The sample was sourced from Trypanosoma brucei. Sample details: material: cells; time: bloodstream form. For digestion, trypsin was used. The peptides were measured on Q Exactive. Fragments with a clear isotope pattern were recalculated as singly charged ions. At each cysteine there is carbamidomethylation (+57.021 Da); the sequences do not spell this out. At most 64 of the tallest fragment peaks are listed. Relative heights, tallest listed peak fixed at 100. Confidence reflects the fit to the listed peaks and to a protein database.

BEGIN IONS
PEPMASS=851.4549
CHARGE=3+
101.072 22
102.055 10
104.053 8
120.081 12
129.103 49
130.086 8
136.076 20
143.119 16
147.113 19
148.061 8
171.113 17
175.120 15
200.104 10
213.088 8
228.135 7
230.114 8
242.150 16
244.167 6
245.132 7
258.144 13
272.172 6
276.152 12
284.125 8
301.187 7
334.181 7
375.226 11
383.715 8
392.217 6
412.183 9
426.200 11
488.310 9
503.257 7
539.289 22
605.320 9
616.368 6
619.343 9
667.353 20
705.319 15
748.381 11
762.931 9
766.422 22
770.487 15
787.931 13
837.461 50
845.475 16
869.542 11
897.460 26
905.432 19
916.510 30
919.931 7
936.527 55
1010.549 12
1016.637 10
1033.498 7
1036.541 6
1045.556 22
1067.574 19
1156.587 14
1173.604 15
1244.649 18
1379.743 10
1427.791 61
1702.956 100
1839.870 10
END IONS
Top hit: VAPKNAQQVMLQAQEATQQLVEK [high, 99%]
Calculated mass: 2551.3428 Da
Intensity explained: 45%
Bond coverage: 14 of 22
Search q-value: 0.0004
Protein: Kinesin-like protein (Tb10.61.1750, Q388B7)
Location: 291-313
Protein's organism: Trypanosoma brucei
Residues whose order the peaks leave open: V1-A2, P3-Q8, L11-Q12, T17-Q18
Annotated peaks: immonium Q 101.072 | immonium E 102.055 | immonium M 104.053 | y1-H2O 129.103 | y1-NH3 130.086 | a2 143.119 | y1 147.113 | b2 171.113 | y2-H2O 258.144 | y2 276.152 | y3 375.226 | y4 488.310 | y5 616.368 | internal PKNAQQ 667.353 | b8 837.461 | y7 845.475 | y8 916.510 | b9 936.527 | y9 1045.556 | b10 1067.574 | y10-NH3 1156.587 | y10 1173.604 | y11 1244.649 | b13 1379.743